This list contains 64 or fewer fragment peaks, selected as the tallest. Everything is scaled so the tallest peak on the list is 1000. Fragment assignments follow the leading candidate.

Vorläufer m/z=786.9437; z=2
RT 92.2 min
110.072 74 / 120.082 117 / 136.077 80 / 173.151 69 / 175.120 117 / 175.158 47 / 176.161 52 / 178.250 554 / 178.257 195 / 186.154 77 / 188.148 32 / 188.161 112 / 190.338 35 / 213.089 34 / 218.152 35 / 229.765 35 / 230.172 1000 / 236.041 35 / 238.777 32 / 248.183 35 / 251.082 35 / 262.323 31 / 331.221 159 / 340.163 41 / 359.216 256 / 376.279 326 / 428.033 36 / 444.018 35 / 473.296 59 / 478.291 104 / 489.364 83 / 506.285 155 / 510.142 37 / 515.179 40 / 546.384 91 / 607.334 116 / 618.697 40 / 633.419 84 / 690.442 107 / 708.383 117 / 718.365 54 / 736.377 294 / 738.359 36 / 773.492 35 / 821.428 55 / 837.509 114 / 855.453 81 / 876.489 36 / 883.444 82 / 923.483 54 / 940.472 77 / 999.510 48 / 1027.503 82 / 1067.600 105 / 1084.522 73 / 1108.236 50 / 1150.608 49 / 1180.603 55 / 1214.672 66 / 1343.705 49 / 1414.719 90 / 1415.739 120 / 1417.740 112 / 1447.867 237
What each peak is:
376.279	y1 +K[+229.1629]
489.364	y2 +L
546.384	y3 +G
633.419	y4 +S
690.442	y5 +G
837.509	y6 +F
1067.600	y8 +TE
1214.672	y9 +F
359.216	b1 +[+229.1629]-E
506.285	b2 +F
607.334	b3 +T
736.377	b4 +E
883.444	b5 +F
940.472	b6 +G
1027.503	b7 +S
1084.522	b8 +G
718.365	b4-H2O
331.221	a1
478.291	a2
708.383	a4
855.453	a5
999.510	a7
120.082	immonium F
230.172	intact tag
Hits:
- [+229.1629]-EFTEFGSGLK[+229.1629] [almost certain]
Chemical formula: C67[13C]8H115N13[15N]2O21
Backbone bonds with an ion: 9 of 9
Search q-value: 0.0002
Measured neutral mass: 1571.873 Da

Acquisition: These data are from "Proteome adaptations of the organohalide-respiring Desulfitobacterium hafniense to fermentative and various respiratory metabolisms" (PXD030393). This sample is of Desulfitobacterium hafniense DCB-2 origin. Conditions of this sample: strain: DCB-2; material: cells; extract: OFF-Gel peptide fraction; fraction: 02. Peptides were produced with trypsin as the protease. Instrument = Orbitrap Fusion Lumos; fragmentation = HCD.